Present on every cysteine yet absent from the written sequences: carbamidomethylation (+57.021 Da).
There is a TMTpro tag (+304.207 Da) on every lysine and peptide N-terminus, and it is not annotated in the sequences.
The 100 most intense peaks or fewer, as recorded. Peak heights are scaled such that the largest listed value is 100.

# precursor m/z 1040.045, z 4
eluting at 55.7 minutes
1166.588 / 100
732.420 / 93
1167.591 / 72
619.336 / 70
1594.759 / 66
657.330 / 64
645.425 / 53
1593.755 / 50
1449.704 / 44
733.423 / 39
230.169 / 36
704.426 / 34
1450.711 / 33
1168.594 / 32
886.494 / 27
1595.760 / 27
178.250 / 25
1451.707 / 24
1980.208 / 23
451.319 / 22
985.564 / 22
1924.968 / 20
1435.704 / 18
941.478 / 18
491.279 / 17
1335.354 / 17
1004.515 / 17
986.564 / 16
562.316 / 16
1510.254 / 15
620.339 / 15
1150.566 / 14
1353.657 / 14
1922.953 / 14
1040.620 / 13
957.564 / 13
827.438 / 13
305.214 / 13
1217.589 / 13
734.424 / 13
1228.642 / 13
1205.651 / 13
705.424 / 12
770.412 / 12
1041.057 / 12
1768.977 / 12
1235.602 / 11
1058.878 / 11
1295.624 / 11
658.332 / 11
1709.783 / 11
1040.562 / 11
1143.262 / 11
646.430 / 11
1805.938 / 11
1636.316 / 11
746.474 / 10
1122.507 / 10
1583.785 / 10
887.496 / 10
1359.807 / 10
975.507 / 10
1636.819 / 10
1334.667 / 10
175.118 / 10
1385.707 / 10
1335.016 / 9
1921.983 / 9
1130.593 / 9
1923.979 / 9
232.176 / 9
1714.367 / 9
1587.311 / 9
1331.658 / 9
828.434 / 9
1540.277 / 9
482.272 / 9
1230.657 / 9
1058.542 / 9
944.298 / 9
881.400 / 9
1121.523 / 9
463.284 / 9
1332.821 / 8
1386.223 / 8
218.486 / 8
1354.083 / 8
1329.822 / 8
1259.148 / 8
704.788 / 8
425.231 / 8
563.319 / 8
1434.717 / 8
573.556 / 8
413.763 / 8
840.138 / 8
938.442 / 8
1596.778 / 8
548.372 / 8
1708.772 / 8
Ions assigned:
  175.118 y1
  305.214 intact tag
  463.284 a2
  491.279 b2
  562.316 b3
  563.319 b3 iso1
  619.336 b4
  620.339 b4 iso1
  657.330 y7
  658.332 y7 iso1
  704.426 a5
  705.424 a5 iso1
  732.420 b5
  733.423 b5 iso1
  734.424 b5 iso2
  770.412 y8
  827.438 y9
  828.434 y9 iso1
  886.494 b7
  887.496 b7 iso1
  941.478 y10
  957.564 a8
  985.564 b8
  986.564 b8 iso1
  1166.588 y13
  1167.591 y13 iso1
  1168.594 y13 iso2
  1295.624 y14
  1449.704 y16
  1450.711 y16 iso1
  1451.707 y16 iso2
  1593.755 y18
  1594.759 y18 iso1
  1595.760 y18 iso2
  1708.772 y19
  1709.783 y19 iso1
Ranked matches: {"GEAGIPGVP(+15.99)GAKGEDGKDGSPGEPGANGLPGAAGER": "35%", "anything else": "65%"}
Neutral mass: 4156.151 Da

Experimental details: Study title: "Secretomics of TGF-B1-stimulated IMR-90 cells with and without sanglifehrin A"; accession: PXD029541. The sample under study is from Homo sapiens. enzyme=trypsin.